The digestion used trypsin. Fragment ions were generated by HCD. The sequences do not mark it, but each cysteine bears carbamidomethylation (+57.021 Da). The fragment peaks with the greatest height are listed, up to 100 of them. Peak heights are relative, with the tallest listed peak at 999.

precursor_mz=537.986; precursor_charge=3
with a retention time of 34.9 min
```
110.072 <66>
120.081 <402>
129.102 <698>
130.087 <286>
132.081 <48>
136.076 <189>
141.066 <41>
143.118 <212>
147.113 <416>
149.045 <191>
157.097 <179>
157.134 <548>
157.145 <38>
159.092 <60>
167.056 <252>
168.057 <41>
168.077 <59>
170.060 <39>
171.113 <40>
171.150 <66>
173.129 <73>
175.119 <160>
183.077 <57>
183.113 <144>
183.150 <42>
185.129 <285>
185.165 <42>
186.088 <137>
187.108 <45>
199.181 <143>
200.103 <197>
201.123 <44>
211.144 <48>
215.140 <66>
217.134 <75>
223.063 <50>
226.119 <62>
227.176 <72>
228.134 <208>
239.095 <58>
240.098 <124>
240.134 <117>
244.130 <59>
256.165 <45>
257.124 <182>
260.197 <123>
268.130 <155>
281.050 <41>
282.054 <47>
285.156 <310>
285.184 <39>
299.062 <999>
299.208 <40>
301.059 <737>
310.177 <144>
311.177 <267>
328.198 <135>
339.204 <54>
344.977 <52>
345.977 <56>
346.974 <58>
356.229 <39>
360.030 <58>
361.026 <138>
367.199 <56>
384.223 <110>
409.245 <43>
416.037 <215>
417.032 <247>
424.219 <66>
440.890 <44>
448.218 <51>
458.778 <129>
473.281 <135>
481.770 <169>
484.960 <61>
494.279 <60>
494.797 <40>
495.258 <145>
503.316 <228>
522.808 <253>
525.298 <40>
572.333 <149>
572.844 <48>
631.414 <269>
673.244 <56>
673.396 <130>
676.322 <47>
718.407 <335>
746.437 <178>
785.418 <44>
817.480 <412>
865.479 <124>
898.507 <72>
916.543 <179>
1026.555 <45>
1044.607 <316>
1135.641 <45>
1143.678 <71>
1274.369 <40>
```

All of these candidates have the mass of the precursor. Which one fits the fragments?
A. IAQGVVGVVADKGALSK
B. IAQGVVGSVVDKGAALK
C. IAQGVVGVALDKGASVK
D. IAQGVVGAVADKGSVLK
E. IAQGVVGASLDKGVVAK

The answer is IAQGVVGAVADKGSVLK, option D.

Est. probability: 99%
Fragment ions:
147.113 y1
260.197 y2
503.316 y5
631.414 y6
746.437 y7
817.480 y8
409.245 y8^2
916.543 y9
458.778 y9^2
1044.607 y11
522.808 y11^2
1143.678 y12
572.333 y12^2
185.129 b2
129.102 y1-H2O
130.087 y1-NH3
215.140 y4-NH3^2
157.134 a2
226.119 internal GSV-H2O
228.134 internal VGA
244.130 internal GSV
256.165 internal GVV
257.124 internal AQG
285.156 internal QGV
384.223 internal QGVV